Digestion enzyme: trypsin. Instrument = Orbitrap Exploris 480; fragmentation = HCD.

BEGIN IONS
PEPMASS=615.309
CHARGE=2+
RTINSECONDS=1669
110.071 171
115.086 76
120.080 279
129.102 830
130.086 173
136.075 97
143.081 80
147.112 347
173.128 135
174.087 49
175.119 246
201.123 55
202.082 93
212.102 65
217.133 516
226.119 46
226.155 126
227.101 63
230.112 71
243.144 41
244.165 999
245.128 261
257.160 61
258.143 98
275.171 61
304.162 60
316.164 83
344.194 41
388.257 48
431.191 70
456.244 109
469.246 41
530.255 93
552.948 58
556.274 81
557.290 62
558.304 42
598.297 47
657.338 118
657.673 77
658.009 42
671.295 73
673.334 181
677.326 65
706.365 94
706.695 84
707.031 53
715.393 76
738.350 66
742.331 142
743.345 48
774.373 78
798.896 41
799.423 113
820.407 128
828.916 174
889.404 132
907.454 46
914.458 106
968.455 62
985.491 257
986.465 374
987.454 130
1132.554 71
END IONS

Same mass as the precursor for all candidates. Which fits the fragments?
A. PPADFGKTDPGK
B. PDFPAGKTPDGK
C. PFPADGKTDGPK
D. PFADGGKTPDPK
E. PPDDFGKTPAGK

D; PFADGGKTPDPK.

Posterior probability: 0.99
Peaks accounted for: 147.112 = y1+; 244.165 = y2+; 456.244 = y4+; 557.290 = y5+; 799.423 = y8+; 914.458 = y9+; 985.491 = y10+; 1132.554 = y11+; 245.128 = b2+; 316.164 = b3+; 431.191 = b4+; 673.334 = b7+; 774.373 = b8+; 986.465 = b10+; 129.102 = y1-H2O+; 130.086 = y1-NH3+; 226.155 = y2-H2O+; 968.455 = b10-H2O+; 217.133 = a2+; 243.144 = int. GGK; 344.194 = int. GGKT; 120.080 = imm. F